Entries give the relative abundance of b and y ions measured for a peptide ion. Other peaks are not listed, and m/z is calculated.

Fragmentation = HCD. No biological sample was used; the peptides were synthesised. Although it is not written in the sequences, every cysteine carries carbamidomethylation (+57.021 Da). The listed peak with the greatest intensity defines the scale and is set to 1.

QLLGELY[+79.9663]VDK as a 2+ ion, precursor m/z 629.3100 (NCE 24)
[
Peak: 147.113, Intensity: 0.10 (y1)
Peak: 242.150, Intensity: 0.31 (b2)
Peak: 262.140, Intensity: 0.11 (y2)
Peak: 355.234, Intensity: 0.16 (b3)
Peak: 361.208, Intensity: 0.08 (y3)
Peak: 412.255, Intensity: 0.02 (b4)
Peak: 452.197, Intensity: 0.04 (y7^2)
Peak: 508.739, Intensity: 0.51 (y8^2)
Peak: 541.298, Intensity: 0.01 (b5)
Peak: 565.281, Intensity: 0.02 (y9^2)
Peak: 604.238, Intensity: 0.26 (y4)
Peak: 717.322, Intensity: 0.40 (y5)
Peak: 846.365, Intensity: 0.10 (y6)
Peak: 903.386, Intensity: 1.00 (y7)
Peak: 1016.470, Intensity: 0.62 (y8)
Peak: 1111.507, Intensity: 0.01 (b9)
Peak: 1129.554, Intensity: 0.02 (y9)
]

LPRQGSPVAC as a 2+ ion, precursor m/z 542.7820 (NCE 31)
[
Peak: 179.048, Intensity: 1.00 (y1)
Peak: 250.086, Intensity: 0.86 (y2)
Peak: 320.182, Intensity: 0.06 (b6^2)
Peak: 368.709, Intensity: 0.20 (b7^2)
Peak: 418.243, Intensity: 0.09 (b8^2)
Peak: 446.207, Intensity: 0.10 (y4)
Peak: 453.761, Intensity: 0.04 (b9^2)
Peak: 486.240, Intensity: 0.03 (y9^2)
Peak: 639.357, Intensity: 0.25 (b6)
Peak: 835.478, Intensity: 0.81 (b8)
Peak: 874.420, Intensity: 0.03 (y8)
Peak: 906.516, Intensity: 0.56 (b9)
Peak: 971.473, Intensity: 0.12 (y9)
]

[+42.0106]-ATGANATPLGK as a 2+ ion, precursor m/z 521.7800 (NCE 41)
[
Peak: 147.113, Intensity: 0.75 (y1)
Peak: 204.134, Intensity: 0.51 (y2)
Peak: 215.103, Intensity: 0.10 (b2)
Peak: 272.124, Intensity: 0.20 (b3)
Peak: 317.218, Intensity: 0.17 (y3)
Peak: 343.161, Intensity: 0.05 (b4)
Peak: 414.271, Intensity: 1.00 (y4)
Peak: 515.319, Intensity: 0.15 (y5)
Peak: 528.241, Intensity: 0.04 (b6)
Peak: 586.356, Intensity: 0.09 (y6)
Peak: 700.399, Intensity: 0.13 (y7)
Peak: 771.436, Intensity: 0.05 (y8)
Peak: 828.457, Intensity: 0.06 (y9)
Peak: 929.505, Intensity: 0.02 (y10)
]

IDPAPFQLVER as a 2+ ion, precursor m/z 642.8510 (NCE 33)
[
Peak: 175.119, Intensity: 0.04 (y1)
Peak: 229.118, Intensity: 0.11 (b2)
Peak: 304.162, Intensity: 0.02 (y2)
Peak: 326.171, Intensity: 0.06 (b3)
Peak: 396.224, Intensity: 0.01 (y6^2)
Peak: 397.208, Intensity: 0.04 (b4)
Peak: 403.230, Intensity: 0.04 (y3)
Peak: 444.751, Intensity: 0.71 (y7^2)
Peak: 480.269, Intensity: 0.10 (y8^2)
Peak: 516.314, Intensity: 0.08 (y4)
Peak: 528.795, Intensity: 0.21 (y9^2)
Peak: 586.309, Intensity: 0.01 (y10^2)
Peak: 644.373, Intensity: 0.15 (y5)
Peak: 791.441, Intensity: 0.11 (y6)
Peak: 888.494, Intensity: 1.00 (y7)
Peak: 959.531, Intensity: 0.10 (y8)
Peak: 1056.584, Intensity: 0.25 (y9)
Peak: 1171.611, Intensity: 0.02 (y10)
]

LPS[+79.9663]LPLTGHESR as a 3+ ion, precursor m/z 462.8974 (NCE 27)
[
Peak: 175.119, Intensity: 0.07 (y1)
Peak: 211.144, Intensity: 0.21 (b2)
Peak: 262.151, Intensity: 0.14 (y2)
Peak: 264.630, Intensity: 0.14 (y4^2)
Peak: 293.141, Intensity: 0.14 (y5^2)
Peak: 343.664, Intensity: 0.10 (y6^2)
Peak: 378.142, Intensity: 0.07 (b3)
Peak: 391.194, Intensity: 0.17 (y3)
Peak: 400.206, Intensity: 0.03 (y7^2)
Peak: 448.733, Intensity: 1.00 (y8^2)
Peak: 505.275, Intensity: 0.14 (y9^2)
Peak: 528.253, Intensity: 0.10 (y4)
Peak: 585.274, Intensity: 0.31 (y5)
Peak: 637.300, Intensity: 0.10 (y11^2)
Peak: 686.322, Intensity: 0.31 (y6)
Peak: 799.406, Intensity: 0.10 (y7)
Peak: 896.458, Intensity: 0.24 (y8)
]

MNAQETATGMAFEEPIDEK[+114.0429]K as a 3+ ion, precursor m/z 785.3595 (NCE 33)
[
Peak: 147.113, Intensity: 0.09 (y1)
Peak: 246.091, Intensity: 0.19 (b2)
Peak: 317.128, Intensity: 0.14 (b3)
Peak: 389.251, Intensity: 0.25 (y2)
Peak: 422.232, Intensity: 0.26 (y6^2)
Peak: 518.293, Intensity: 0.13 (y3)
Peak: 574.229, Intensity: 0.03 (b5)
Peak: 633.320, Intensity: 0.32 (y4)
Peak: 746.404, Intensity: 0.11 (y5)
Peak: 843.457, Intensity: 1.00 (y6)
Peak: 904.383, Intensity: 0.12 (b9)
Peak: 972.500, Intensity: 0.23 (y7)
Peak: 1035.423, Intensity: 0.04 (b10)
Peak: 1101.542, Intensity: 0.17 (y8)
Peak: 1106.460, Intensity: 0.07 (b11)
Peak: 1248.611, Intensity: 0.15 (y9)
Peak: 1319.648, Intensity: 0.10 (y10)
]

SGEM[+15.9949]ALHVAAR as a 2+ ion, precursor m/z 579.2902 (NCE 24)
[
Peak: 145.061, Intensity: 0.05 (b2)
Peak: 175.119, Intensity: 0.25 (y1)
Peak: 246.156, Intensity: 0.13 (y2)
Peak: 274.103, Intensity: 0.14 (b3)
Peak: 317.193, Intensity: 0.54 (y3)
Peak: 416.262, Intensity: 0.39 (y4)
Peak: 421.139, Intensity: 0.20 (b4)
Peak: 442.742, Intensity: 0.61 (y8^2)
Peak: 492.176, Intensity: 0.26 (b5)
Peak: 507.263, Intensity: 0.31 (y9^2)
Peak: 535.774, Intensity: 0.27 (y10^2)
Peak: 553.320, Intensity: 1.00 (y5)
Peak: 605.260, Intensity: 0.28 (b6)
Peak: 666.405, Intensity: 0.46 (y6)
Peak: 737.442, Intensity: 0.39 (y7)
Peak: 742.319, Intensity: 0.29 (b7)
Peak: 841.387, Intensity: 0.28 (b8)
Peak: 884.477, Intensity: 0.08 (y8)
Peak: 912.424, Intensity: 0.15 (b9)
Peak: 983.461, Intensity: 0.15 (b10)
]

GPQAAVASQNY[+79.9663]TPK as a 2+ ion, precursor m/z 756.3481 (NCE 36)
[
Peak: 147.113, Intensity: 0.09 (y1)
Peak: 155.081, Intensity: 0.31 (b2)
Peak: 244.166, Intensity: 0.54 (y2)
Peak: 283.140, Intensity: 0.57 (b3)
Peak: 345.213, Intensity: 0.23 (y3)
Peak: 354.177, Intensity: 0.55 (b4)
Peak: 425.214, Intensity: 0.44 (b5)
Peak: 524.283, Intensity: 0.16 (b6)
Peak: 588.243, Intensity: 0.21 (y4)
Peak: 595.320, Intensity: 0.06 (b7)
Peak: 702.286, Intensity: 0.28 (y5)
Peak: 830.344, Intensity: 0.02 (y6)
Peak: 917.376, Intensity: 0.66 (y7)
Peak: 988.414, Intensity: 1.00 (y8)
Peak: 1087.482, Intensity: 0.63 (y9)
Peak: 1158.519, Intensity: 0.52 (y10)
Peak: 1229.556, Intensity: 0.34 (y11)
]

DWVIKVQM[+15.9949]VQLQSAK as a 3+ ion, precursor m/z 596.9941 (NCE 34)
[
Peak: 147.113, Intensity: 0.44 (y1)
Peak: 218.150, Intensity: 0.12 (y2)
Peak: 302.114, Intensity: 1.00 (b2)
Peak: 305.182, Intensity: 0.26 (y3)
Peak: 401.182, Intensity: 0.13 (b3)
Peak: 433.241, Intensity: 0.15 (y4)
Peak: 514.266, Intensity: 0.06 (b4)
Peak: 524.776, Intensity: 0.02 (y9^2)
Peak: 546.325, Intensity: 0.24 (y5)
Peak: 574.311, Intensity: 0.06 (y10^2)
Peak: 638.358, Intensity: 0.41 (y11^2)
Peak: 674.383, Intensity: 0.27 (y6)
Peak: 694.900, Intensity: 0.33 (y12^2)
Peak: 741.429, Intensity: 0.03 (b6)
Peak: 744.434, Intensity: 0.31 (y13^2)
Peak: 773.452, Intensity: 0.19 (y7)
Peak: 920.487, Intensity: 0.10 (y8)
Peak: 1016.523, Intensity: 0.04 (b8)
Peak: 1048.546, Intensity: 0.16 (y9)
Peak: 1147.614, Intensity: 0.22 (y10)
Peak: 1275.709, Intensity: 0.07 (y11)
]

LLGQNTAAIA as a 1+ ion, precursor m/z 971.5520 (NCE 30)
[
Peak: 227.175, Intensity: 0.43 (b2)
Peak: 284.197, Intensity: 0.16 (b3)
Peak: 412.255, Intensity: 0.45 (b4)
Peak: 526.298, Intensity: 0.33 (b5)
Peak: 627.346, Intensity: 0.32 (b6)
Peak: 688.362, Intensity: 0.09 (y7)
Peak: 698.383, Intensity: 0.49 (b7)
Peak: 769.420, Intensity: 1.00 (b8)
Peak: 882.504, Intensity: 0.23 (b9)
]

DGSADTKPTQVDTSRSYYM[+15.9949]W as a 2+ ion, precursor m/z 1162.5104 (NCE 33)
[
Peak: 173.056, Intensity: 0.09 (b2)
Peak: 205.097, Intensity: 0.07 (y1)
Peak: 260.088, Intensity: 0.55 (b3)
Peak: 331.125, Intensity: 0.34 (b4)
Peak: 352.133, Intensity: 0.27 (y2)
Peak: 446.152, Intensity: 0.65 (b5)
Peak: 515.196, Intensity: 0.10 (y3)
Peak: 547.199, Intensity: 1.00 (b6)
Peak: 675.294, Intensity: 0.27 (b7)
Peak: 772.347, Intensity: 0.10 (b8)
Peak: 780.368, Intensity: 0.03 (b15^2)
Peak: 825.367, Intensity: 0.18 (y13^2)
Peak: 873.395, Intensity: 0.06 (b9)
Peak: 889.414, Intensity: 0.19 (y14^2)
Peak: 905.416, Intensity: 0.08 (b17^2)
Peak: 921.392, Intensity: 0.04 (y6)
Peak: 939.938, Intensity: 0.30 (y15^2)
Peak: 986.948, Intensity: 0.09 (b18^2)
Peak: 997.452, Intensity: 0.03 (y16^2)
Peak: 1001.453, Intensity: 0.08 (b10)
Peak: 1008.424, Intensity: 0.06 (y7)
Peak: 1032.970, Intensity: 0.03 (y17^2)
Peak: 1060.465, Intensity: 0.07 (b19^2)
Peak: 1076.486, Intensity: 0.04 (y18^2)
Peak: 1100.522, Intensity: 0.10 (b11)
Peak: 1104.997, Intensity: 0.13 (y19^2)
Peak: 1109.472, Intensity: 0.25 (y8)
Peak: 1215.549, Intensity: 0.08 (b12)
Peak: 1224.499, Intensity: 0.19 (y9)
Peak: 1323.567, Intensity: 0.10 (y10)
Peak: 1649.726, Intensity: 0.03 (y13)
]

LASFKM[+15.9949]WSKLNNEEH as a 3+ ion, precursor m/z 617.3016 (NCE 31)
[
Peak: 156.077, Intensity: 1.00 (y1)
Peak: 185.128, Intensity: 0.43 (b2)
Peak: 272.160, Intensity: 0.11 (b3)
Peak: 285.119, Intensity: 0.18 (y2)
Peak: 378.170, Intensity: 0.01 (y6^2)
Peak: 414.162, Intensity: 0.05 (y3)
Peak: 419.229, Intensity: 0.01 (b4)
Peak: 442.217, Intensity: 0.05 (y7^2)
Peak: 485.733, Intensity: 0.03 (y8^2)
Peak: 528.205, Intensity: 0.08 (y4)
Peak: 547.324, Intensity: 0.03 (b5)
Peak: 578.773, Intensity: 0.04 (y9^2)
Peak: 604.828, Intensity: 0.04 (b10^2)
Peak: 642.248, Intensity: 0.26 (y5)
Peak: 652.290, Intensity: 0.16 (y10^2)
Peak: 661.850, Intensity: 0.01 (b11^2)
Peak: 694.359, Intensity: 0.03 (b6)
Peak: 716.338, Intensity: 0.18 (y11^2)
Peak: 718.871, Intensity: 0.01 (b12^2)
Peak: 755.332, Intensity: 0.30 (y6)
Peak: 789.872, Intensity: 0.14 (y12^2)
Peak: 833.388, Intensity: 0.54 (y13^2)
Peak: 847.914, Intensity: 0.09 (b14^2)
Peak: 868.907, Intensity: 0.26 (y14^2)
Peak: 880.439, Intensity: 0.03 (b7)
Peak: 883.427, Intensity: 0.08 (y7)
Peak: 967.471, Intensity: 0.04 (b8)
Peak: 970.459, Intensity: 0.07 (y8)
Peak: 1095.566, Intensity: 0.01 (b9)
Peak: 1156.538, Intensity: 0.05 (y9)
Peak: 1303.574, Intensity: 0.03 (y10)
]

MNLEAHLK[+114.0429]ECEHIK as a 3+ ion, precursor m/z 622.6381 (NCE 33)
[
Peak: 147.113, Intensity: 0.23 (y1)
Peak: 246.091, Intensity: 0.74 (b2)
Peak: 260.197, Intensity: 0.21 (y2)
Peak: 359.175, Intensity: 0.08 (b3)
Peak: 397.256, Intensity: 0.22 (y3)
Peak: 526.298, Intensity: 0.06 (y4)
Peak: 529.258, Intensity: 0.07 (y7^2)
Peak: 585.800, Intensity: 0.10 (y8^2)
Peak: 654.330, Intensity: 0.45 (y9^2)
Peak: 686.329, Intensity: 0.20 (y5)
Peak: 689.848, Intensity: 0.67 (y10^2)
Peak: 696.313, Intensity: 0.05 (b6)
Peak: 754.370, Intensity: 0.52 (y11^2)
Peak: 809.397, Intensity: 0.05 (b7)
Peak: 810.912, Intensity: 0.95 (y12^2)
Peak: 815.372, Intensity: 0.35 (y6)
Peak: 867.933, Intensity: 1.00 (y13^2)
Peak: 1057.510, Intensity: 0.49 (y7)
Peak: 1170.594, Intensity: 0.45 (y8)
Peak: 1307.652, Intensity: 0.12 (y9)
Peak: 1378.690, Intensity: 0.06 (y10)
]